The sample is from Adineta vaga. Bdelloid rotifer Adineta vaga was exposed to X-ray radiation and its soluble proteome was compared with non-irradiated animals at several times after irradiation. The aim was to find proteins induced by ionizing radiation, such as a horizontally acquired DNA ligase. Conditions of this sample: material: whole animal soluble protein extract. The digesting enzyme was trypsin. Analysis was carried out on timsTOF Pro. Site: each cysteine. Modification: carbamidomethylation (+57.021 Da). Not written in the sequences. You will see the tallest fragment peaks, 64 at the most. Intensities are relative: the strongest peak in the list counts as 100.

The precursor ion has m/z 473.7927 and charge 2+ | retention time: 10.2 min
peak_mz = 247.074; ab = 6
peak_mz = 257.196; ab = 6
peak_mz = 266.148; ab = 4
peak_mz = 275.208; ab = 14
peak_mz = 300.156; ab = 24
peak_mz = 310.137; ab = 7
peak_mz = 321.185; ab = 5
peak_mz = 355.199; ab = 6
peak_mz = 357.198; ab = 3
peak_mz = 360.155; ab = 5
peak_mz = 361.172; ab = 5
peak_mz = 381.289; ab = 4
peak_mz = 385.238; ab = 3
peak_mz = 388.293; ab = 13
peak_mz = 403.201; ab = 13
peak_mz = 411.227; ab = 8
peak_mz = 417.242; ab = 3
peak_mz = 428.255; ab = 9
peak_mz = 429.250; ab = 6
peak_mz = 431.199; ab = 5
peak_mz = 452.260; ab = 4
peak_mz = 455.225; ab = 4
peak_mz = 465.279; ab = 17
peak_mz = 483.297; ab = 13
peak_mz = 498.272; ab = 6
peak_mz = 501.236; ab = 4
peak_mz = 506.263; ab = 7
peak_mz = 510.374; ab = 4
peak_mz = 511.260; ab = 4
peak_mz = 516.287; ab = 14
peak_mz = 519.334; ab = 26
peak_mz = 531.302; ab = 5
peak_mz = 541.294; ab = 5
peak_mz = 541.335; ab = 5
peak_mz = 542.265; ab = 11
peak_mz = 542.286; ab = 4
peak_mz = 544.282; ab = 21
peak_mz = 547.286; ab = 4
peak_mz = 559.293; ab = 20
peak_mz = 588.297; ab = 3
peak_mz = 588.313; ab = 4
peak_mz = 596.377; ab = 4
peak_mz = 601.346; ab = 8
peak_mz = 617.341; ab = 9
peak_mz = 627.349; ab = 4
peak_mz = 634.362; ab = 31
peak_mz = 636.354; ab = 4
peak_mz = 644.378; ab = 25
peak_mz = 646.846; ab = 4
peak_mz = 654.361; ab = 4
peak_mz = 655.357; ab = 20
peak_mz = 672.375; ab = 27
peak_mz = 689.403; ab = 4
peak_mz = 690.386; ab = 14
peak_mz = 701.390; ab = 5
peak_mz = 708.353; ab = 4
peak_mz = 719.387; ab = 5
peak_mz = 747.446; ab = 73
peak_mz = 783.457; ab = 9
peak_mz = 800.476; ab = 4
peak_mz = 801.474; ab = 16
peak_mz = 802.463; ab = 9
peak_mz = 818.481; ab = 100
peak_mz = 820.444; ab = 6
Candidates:
* KALDMLKK, probability 50%
* KALDMIKK, probability 50%
These differ only by I and L, which have the same mass.
Ions assigned (best match): 247.07 (internal DM); 257.20 (y2-H2O); 275.21 (y2); 300.16 (internal ALD); 388.29 (y3); 411.23 (b4-NH3); 428.26 (b4); 431.20 (internal ALDM); 465.28 (p-NH3^2+); 519.33 (y4); 542.27 (b5-NH3); 559.29 (b5); 617.34 (y5-NH3); 634.36 (y5); 644.38 (a6); 654.36 (b6-H2O); 655.36 (b6-NH3); 672.38 (b6); 747.45 (y6); 800.48 (b7); 818.48 (y7)